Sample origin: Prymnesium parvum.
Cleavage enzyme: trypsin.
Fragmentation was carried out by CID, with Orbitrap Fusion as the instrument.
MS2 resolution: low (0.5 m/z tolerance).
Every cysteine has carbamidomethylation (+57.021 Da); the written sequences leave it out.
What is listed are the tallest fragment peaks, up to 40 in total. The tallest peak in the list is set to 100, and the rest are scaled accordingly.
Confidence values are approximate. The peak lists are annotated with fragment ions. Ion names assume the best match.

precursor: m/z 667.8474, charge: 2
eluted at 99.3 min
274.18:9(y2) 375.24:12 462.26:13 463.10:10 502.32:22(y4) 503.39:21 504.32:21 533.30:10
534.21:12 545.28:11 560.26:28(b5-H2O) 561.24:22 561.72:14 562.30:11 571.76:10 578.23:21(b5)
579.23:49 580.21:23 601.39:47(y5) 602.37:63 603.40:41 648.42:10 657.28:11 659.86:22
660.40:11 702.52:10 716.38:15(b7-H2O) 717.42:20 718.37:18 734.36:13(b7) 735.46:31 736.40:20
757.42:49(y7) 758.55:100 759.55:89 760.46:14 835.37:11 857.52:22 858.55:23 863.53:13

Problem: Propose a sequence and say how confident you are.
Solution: ESDFVGVVDLVR
Assignment confidence: secure
Lower-ranked matches: none

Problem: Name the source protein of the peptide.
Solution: Elongation factor G, mitochondrial (AB1Y20_018952, A0AB34JSS2), residues 206 to 217.